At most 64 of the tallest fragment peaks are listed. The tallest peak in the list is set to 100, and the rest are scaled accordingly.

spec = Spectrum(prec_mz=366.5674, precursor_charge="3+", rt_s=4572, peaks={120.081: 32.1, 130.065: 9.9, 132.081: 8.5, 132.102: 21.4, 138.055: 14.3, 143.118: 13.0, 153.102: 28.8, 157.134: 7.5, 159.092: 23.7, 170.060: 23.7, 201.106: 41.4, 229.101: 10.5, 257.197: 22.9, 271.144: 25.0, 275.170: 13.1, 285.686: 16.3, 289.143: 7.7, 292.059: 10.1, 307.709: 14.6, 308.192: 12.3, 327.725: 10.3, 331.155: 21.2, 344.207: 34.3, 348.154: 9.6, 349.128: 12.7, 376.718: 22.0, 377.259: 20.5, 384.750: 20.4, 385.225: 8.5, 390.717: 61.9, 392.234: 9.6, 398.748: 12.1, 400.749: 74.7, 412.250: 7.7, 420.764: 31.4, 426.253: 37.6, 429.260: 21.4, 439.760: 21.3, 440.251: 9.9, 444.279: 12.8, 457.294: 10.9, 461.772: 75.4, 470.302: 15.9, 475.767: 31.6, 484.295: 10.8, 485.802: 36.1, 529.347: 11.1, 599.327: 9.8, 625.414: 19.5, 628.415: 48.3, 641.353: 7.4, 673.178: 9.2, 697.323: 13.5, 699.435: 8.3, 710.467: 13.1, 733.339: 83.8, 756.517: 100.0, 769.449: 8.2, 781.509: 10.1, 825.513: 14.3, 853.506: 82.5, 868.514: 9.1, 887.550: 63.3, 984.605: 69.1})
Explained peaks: 132.102: y1, 529.347: y5, 628.415: y6, 756.517: y7, 887.550: y8, 444.279: y8(2+), 984.605: y9, 398.748: b7(2+), 484.295: y9-NH3(2+)
Candidate: LPMKVRALGL (near certain)
Mods: none
Formula: C50H92N14O11S
Calculated monoisotopic mass: 1096.6791 Da
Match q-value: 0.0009
From protein: Large ribosomal subunit protein uL4m (MRPL4, Q9BYD3)
Residues: 165-174
Taxon: Homo sapiens
Neutral mass: 1096.680 Da
Order not fixed by the main ion series: R6-A7, L8-G9

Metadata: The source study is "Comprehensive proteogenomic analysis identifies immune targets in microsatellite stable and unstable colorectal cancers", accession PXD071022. Sample species: Homo sapiens. The analysis was done without digesting the sample with a protease. MS used: Orbitrap Ascend.